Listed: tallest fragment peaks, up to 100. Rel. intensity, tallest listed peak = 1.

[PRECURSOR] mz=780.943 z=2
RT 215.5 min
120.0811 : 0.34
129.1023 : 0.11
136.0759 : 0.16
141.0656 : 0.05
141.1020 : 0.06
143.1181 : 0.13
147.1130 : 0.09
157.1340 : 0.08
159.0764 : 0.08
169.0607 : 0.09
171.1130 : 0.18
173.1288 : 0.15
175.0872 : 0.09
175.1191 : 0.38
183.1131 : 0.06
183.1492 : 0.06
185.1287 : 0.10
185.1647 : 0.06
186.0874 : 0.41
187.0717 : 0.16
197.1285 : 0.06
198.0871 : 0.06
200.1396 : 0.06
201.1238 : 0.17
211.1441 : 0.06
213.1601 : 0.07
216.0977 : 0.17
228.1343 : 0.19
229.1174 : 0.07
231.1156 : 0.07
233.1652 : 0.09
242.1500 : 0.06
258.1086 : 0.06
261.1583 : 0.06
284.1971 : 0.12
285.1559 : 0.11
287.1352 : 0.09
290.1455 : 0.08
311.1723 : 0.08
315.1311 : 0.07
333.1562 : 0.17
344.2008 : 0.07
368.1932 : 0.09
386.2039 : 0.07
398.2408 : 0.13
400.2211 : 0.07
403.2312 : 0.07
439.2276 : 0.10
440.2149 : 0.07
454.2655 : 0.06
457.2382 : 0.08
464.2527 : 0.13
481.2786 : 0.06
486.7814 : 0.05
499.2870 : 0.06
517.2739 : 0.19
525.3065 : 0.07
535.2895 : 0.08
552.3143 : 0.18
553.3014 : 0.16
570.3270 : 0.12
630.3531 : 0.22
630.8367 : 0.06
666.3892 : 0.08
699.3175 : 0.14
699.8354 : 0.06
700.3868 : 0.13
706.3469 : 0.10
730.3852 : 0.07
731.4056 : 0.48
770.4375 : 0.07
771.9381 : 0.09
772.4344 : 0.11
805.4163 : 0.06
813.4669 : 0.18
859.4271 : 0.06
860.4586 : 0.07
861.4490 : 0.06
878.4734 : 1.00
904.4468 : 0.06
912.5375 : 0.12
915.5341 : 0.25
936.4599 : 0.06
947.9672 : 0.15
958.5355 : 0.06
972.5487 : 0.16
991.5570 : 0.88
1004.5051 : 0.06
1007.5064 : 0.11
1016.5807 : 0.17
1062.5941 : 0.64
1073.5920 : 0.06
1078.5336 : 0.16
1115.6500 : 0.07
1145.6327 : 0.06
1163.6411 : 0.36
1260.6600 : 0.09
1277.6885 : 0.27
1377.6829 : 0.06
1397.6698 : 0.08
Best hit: LGLNTALFTLNLDR (99%)
Modifications: none
Theoretical neutral mass: 1559.8671 Da
Intensity explained: 59%
Bonds covered: 12 of 13
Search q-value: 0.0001
Order not shown by the fragments: L1-G2
Fragment annotation:
878.4734  y7
991.5570  y8
1062.5941  y9
731.4056  y6
175.1191  y1
1163.6411  y10
120.0811  imm F
1277.6885  y11
630.3531  y5
517.2739  y4
228.1343  internal-LN
552.3143  b6-H2O
171.1130  b2
201.1238  internal-LD-CO
216.0977  internal-NT
553.3014  b6-NH3
398.2408  b4
143.1181  a2
570.3270  b6
284.1971  b3
285.1559  internal-GLN
772.4344  precursor-NH3^2
185.1287  internal-AL
287.1352  internal-NTA
233.1652  internal-LF-CO
1260.6600  y11-NH3
771.9381  precursor-H2O^2
666.3892  b7-NH3
157.1340  internal-AL-CO
290.1455  y2
386.2039  y3-NH3
400.2211  internal-LNTA
403.2312  y3
229.1174  internal-LD
860.4586  y7-H2O
630.8367  y11-NH3^2
1145.6327  y10-H2O
499.2870  b5
861.4490  y7-NH3
481.2786  b5-H2O
198.0871  internal-NT-H2O
200.1396  internal-LN-CO
261.1583  internal-LF

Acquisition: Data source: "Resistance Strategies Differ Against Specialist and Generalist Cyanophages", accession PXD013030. The sample: organism: Synechococcus; treatment: cyanophage infection. The protease here was trypsin. MS2 spectra: HCD, acquired on Q Exactive.